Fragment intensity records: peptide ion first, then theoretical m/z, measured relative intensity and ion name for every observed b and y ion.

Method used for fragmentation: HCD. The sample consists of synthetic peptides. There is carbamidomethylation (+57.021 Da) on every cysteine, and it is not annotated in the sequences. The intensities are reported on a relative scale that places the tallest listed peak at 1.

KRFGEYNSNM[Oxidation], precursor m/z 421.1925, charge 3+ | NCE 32
166.053 [1.00] "y1",
280.096 [0.06] "y2",
285.203 [0.12] "b2",
309.672 [0.10] "b5²⁺",
391.203 [0.46] "b6²⁺",
448.225 [0.48] "b7²⁺",
489.293 [0.14] "b4",
491.741 [0.52] "b8²⁺",
548.762 [0.07] "b9²⁺",
618.336 [0.73] "b5",
781.399 [0.47] "b6",
895.442 [0.30] "b7",
982.474 [0.07] "b8"

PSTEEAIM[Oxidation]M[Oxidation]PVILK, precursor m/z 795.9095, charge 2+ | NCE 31
147.113 [0.54] "y1",
185.092 [0.64] "b2",
260.197 [1.00] "y2",
286.140 [0.29] "b3",
373.281 [0.57] "y3",
415.182 [0.67] "b4",
472.349 [0.07] "y4",
488.782 [0.04] "y8²⁺",
544.225 [0.54] "b5",
569.402 [0.97] "y5",
588.822 [0.03] "y10²⁺",
615.262 [0.89] "b6",
716.438 [0.40] "y6",
728.346 [0.44] "b7",
863.473 [0.70] "y7",
875.382 [0.23] "b8",
976.557 [0.55] "y8",
1022.417 [0.35] "b9",
1047.594 [0.66] "y9",
1176.637 [0.42] "y10",
1218.538 [0.17] "b11",
1305.679 [0.17] "y11",
1331.622 [0.08] "b12",
1406.727 [0.18] "y12",
1493.759 [0.15] "y13"

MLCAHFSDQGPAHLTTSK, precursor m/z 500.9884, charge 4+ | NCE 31
147.113 [0.19] "y1",
234.145 [0.13] "y2",
245.132 [0.17] "b2",
335.193 [0.07] "y3",
343.695 [0.14] "y6²⁺",
427.740 [0.20] "y8²⁺",
436.240 [0.19] "y4",
456.251 [0.23] "y9²⁺",
509.251 [0.30] "y14³⁺",
520.280 [0.11] "y10²⁺",
532.930 [0.16] "y15³⁺",
549.324 [0.22] "y5",
577.794 [0.07] "y11²⁺",
586.274 [1.00] "y16³⁺",
621.310 [0.20] "y12²⁺",
623.969 [0.93] "y17³⁺",
686.383 [0.17] "y6",
694.844 [0.33] "y13²⁺",
757.420 [0.08] "y7",
763.373 [0.25] "y14²⁺",
798.892 [0.13] "y15²⁺",
854.473 [0.15] "y8",
878.907 [0.03] "y16²⁺",
911.495 [0.18] "y9"

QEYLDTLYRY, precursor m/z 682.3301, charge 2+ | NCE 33
182.081 [0.02] "y1",
258.108 [0.24] "b2",
338.182 [0.17] "y2",
421.172 [0.14] "b3",
501.246 [0.24] "y3",
591.793 [0.19] "b9²⁺",
614.330 [0.22] "y4",
715.377 [0.77] "y5",
830.404 [1.00] "y6",
943.488 [0.53] "y7",
1106.552 [0.53] "y8",
1235.594 [0.07] "y9"

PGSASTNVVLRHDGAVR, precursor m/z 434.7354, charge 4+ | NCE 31
155.081 [0.08] "b2",
175.119 [0.11] "y1",
242.114 [0.11] "b3",
313.151 [0.09] "b4",
341.533 [0.06] "y9³⁺",
374.556 [0.04] "y10³⁺",
400.183 [0.09] "b5",
402.246 [0.22] "y4",
405.720 [0.07] "y7²⁺",
407.223 [0.12] "b12³⁺",
462.262 [0.80] "y8²⁺",
511.796 [1.00] "y9²⁺",
517.273 [0.12] "y5",
561.331 [0.35] "y10²⁺",
615.273 [0.11] "b7",
618.352 [0.23] "y11²⁺",
654.332 [0.08] "y6",
668.876 [0.06] "y12²⁺",
712.392 [0.06] "y13²⁺"

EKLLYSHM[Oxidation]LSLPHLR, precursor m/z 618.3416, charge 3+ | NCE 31
175.119 [0.16] "y1",
258.145 [0.12] "b2",
261.661 [0.20] "y4²⁺",
288.203 [0.07] "y2",
361.719 [0.01] "y6²⁺",
371.229 [0.27] "b3",
418.261 [0.01] "y7²⁺",
425.262 [0.08] "y3",
436.237 [0.04] "b7²⁺",
484.313 [0.05] "b4",
491.779 [0.06] "y8²⁺",
509.755 [0.06] "b8²⁺",
522.315 [1.00] "y4",
560.308 [0.34] "y9²⁺",
566.297 [0.02] "b9²⁺",
603.824 [0.32] "y10²⁺",
635.399 [0.20] "y5",
647.376 [0.01] "b5",
666.355 [0.01] "b11²⁺",
685.356 [0.46] "y11²⁺",
722.431 [0.46] "y6",
741.898 [0.41] "y12²⁺",
798.440 [0.49] "y13²⁺",
835.515 [0.37] "y7",
871.467 [0.02] "b7",
982.550 [0.13] "y8",
1119.609 [0.02] "y9",
1206.641 [0.02] "y10",
1369.704 [0.01] "y11"

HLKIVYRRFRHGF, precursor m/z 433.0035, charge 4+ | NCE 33
166.086 [0.80] "y1",
223.108 [0.12] "y2",
251.150 [0.24] "b2",
488.273 [0.17] "y7²⁺",
493.621 [0.59] "y11³⁺",
531.316 [1.00] "y12³⁺",
675.881 [0.15] "y10²⁺"

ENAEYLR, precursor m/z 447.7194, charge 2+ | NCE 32
175.119 [0.48] "y1",
244.093 [0.08] "b2",
288.203 [0.38] "y2",
315.130 [0.02] "b3",
451.266 [1.00] "y3",
580.309 [0.44] "y4",
651.346 [0.53] "y5",
765.389 [0.08] "y6"

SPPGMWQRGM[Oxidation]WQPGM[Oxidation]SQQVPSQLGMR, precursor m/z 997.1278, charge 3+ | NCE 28
175.119 [0.09] "y1",
185.092 [0.19] "b2",
363.181 [0.06] "y3",
476.265 [0.06] "y4",
665.795 [0.05] "b11²⁺",
729.824 [0.20] "b12²⁺",
766.371 [0.53] "y14²⁺",
788.408 [0.87] "y7",
887.477 [0.16] "y8",
996.958 [1.00] "y17²⁺",
1015.535 [0.13] "y9",
1051.953 [0.10] "b18²⁺",
1101.488 [0.08] "b19²⁺",
1143.594 [0.07] "y10",
1230.626 [0.14] "y11",
1330.582 [0.09] "b11",
1403.146 [0.30] "y24²⁺",
1458.641 [0.38] "b12",
1531.736 [0.21] "y14"

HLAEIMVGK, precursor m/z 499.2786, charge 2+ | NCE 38
147.113 [0.63] "y1",
204.134 [0.84] "y2",
226.119 [0.04] "b4²⁺",
251.150 [1.00] "b2",
303.203 [0.40] "y3",
322.187 [0.17] "b3",
434.243 [0.25] "y4",
451.230 [0.73] "b4",
547.327 [0.12] "y5",
564.314 [0.74] "b5",
676.370 [0.03] "y6",
695.354 [0.29] "b6",
747.407 [0.13] "y7",
860.491 [0.08] "y8"

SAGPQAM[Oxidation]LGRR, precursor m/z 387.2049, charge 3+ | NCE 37
159.076 [0.91] "b2",
175.119 [1.00] "y1",
194.624 [0.02] "y3²⁺",
216.098 [0.10] "b3",
251.166 [0.09] "y4²⁺",
324.684 [0.05] "y5²⁺",
331.220 [0.02] "y2",
360.203 [0.29] "y6²⁺",
388.242 [0.14] "y3",
424.232 [0.37] "y7²⁺",
472.758 [0.07] "y8²⁺",
501.269 [0.10] "y9²⁺",
536.788 [0.01] "y10²⁺",
648.361 [0.02] "y5",
719.398 [0.04] "y6"

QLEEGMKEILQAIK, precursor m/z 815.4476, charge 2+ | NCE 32
147.113 [1.00] "y1",
242.150 [0.82] "b2",
260.197 [0.75] "y2",
331.234 [0.72] "y3",
371.193 [0.35] "b3",
459.293 [0.21] "y4",
565.834 [0.12] "y10²⁺",
572.377 [0.57] "y5",
630.355 [0.37] "y11²⁺",
650.334 [0.15] "b11²⁺",
685.461 [0.14] "y6",
685.853 [0.34] "b12²⁺",
688.297 [0.11] "b6",
694.876 [0.72] "y12²⁺",
751.418 [0.39] "y13²⁺",
814.503 [0.61] "y7",
816.392 [0.13] "b7",
942.598 [0.51] "y8",
1058.519 [0.27] "b9",
1130.660 [0.88] "y10",
1171.603 [0.10] "b10",
1259.703 [0.61] "y11",
1370.698 [0.14] "b12",
1388.745 [0.55] "y12"

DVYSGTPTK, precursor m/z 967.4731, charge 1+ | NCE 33
147.113 [0.15] "y1",
215.103 [0.13] "b2",
248.160 [0.22] "y2",
345.213 [1.00] "y3",
378.166 [0.12] "b3",
446.261 [0.13] "y4",
503.282 [0.12] "y5",
590.314 [0.16] "y6",
623.267 [0.05] "b6",
753.378 [0.08] "y7",
852.446 [0.06] "y8"

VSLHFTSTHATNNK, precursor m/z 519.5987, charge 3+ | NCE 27
131.081 [0.03] "y2²⁺",
147.113 [0.29] "y1",
187.108 [0.20] "b2",
261.156 [0.06] "y2",
342.675 [0.29] "y6²⁺",
436.715 [0.06] "y8²⁺",
437.251 [0.11] "b4",
476.246 [0.16] "y4",
487.239 [0.46] "y9²⁺",
505.756 [0.23] "b9²⁺",
541.275 [0.19] "b10²⁺",
547.283 [0.52] "y5",
560.773 [0.68] "y10²⁺",
591.799 [0.06] "b11²⁺",
629.302 [1.00] "y11²⁺",
648.820 [0.08] "b12²⁺",
685.844 [0.25] "y12²⁺",
705.842 [0.18] "b13²⁺",
729.360 [0.43] "y13²⁺",
873.446 [0.12] "b8",
973.470 [0.11] "y9"